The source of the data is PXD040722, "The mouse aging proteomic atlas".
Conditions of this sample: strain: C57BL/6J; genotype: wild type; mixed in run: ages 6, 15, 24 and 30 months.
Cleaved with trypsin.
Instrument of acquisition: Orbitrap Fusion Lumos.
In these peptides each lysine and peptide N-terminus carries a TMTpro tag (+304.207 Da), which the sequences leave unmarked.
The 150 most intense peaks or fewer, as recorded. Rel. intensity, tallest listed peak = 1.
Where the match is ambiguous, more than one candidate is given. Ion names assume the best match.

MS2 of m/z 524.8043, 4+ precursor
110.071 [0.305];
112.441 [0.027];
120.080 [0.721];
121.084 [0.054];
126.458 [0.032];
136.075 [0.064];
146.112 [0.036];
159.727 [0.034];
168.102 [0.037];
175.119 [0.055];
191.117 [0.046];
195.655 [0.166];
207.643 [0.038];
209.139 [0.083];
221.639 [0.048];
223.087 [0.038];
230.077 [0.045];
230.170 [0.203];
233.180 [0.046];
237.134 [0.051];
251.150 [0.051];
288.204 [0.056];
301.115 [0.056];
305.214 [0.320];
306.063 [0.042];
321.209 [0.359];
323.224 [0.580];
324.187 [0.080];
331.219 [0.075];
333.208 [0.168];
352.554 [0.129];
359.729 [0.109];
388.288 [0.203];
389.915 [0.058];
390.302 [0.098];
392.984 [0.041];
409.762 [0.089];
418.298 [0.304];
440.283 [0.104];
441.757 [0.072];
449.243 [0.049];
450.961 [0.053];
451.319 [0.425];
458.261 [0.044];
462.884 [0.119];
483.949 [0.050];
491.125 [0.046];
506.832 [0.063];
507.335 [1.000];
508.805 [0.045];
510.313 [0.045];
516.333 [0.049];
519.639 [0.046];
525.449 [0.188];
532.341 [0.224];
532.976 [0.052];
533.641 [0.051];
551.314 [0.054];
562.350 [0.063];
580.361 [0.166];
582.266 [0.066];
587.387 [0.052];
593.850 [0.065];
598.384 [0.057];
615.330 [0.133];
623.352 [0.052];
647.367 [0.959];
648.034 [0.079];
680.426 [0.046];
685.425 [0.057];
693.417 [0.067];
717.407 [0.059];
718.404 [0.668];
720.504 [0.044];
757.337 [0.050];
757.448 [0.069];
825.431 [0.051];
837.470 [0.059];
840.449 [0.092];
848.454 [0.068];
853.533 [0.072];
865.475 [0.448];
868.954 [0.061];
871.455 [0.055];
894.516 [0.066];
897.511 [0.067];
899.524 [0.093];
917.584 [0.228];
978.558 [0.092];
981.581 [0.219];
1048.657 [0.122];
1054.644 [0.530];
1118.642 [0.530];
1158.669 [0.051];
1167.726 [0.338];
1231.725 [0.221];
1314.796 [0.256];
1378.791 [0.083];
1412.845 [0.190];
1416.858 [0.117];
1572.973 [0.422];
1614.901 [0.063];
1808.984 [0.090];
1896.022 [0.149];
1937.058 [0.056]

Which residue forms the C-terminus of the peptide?
Lysine, symbol K.

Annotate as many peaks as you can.
451.319 y1 +K, 441.757 y4(2+) +M[Oxidation]QR, 981.581 y5 +V, 1118.642 y6 +H, 1231.725 y7 +L, 1378.791 y8 +F, 483.949 y9(3+) +A, 418.298 b1 +I, 532.341 b2 +N, 647.367 b3 +D, 718.404 b4 +A, 865.475 b5 +F, 978.558 b6 +L, 359.729 y3-NH3(2+), 409.762 y4-CH4SO(2+), 917.584 y5-CH4SO, 1054.644 y6-CH4SO, 551.314 y6-NH3(2+), 1167.726 y7-CH4SO, 1314.796 y8-CH4SO, 1614.901 y11-CH4SO, 848.454 b5-NH3, 390.302 a1, 508.805 parent-CH4SO(4+), 301.115 internal-NDA, 110.071 imm. H, 120.080 imm. F, 305.214 tag ion, 121.084 imm. F isotope

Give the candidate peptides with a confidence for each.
{"INDAFLHVM[Oxidation]QRK": "high"}

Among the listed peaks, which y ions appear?
y1, y4, y5, y6, y7, y8 and y9.

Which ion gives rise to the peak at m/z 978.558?
m/z 978.558, ion b6, the first 6 residues (INDAFL), charge 1+.

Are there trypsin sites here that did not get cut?
No cut occurred after R11, so the count is 1.

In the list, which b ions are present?
b1, b2, b3, b4, b5 and b6.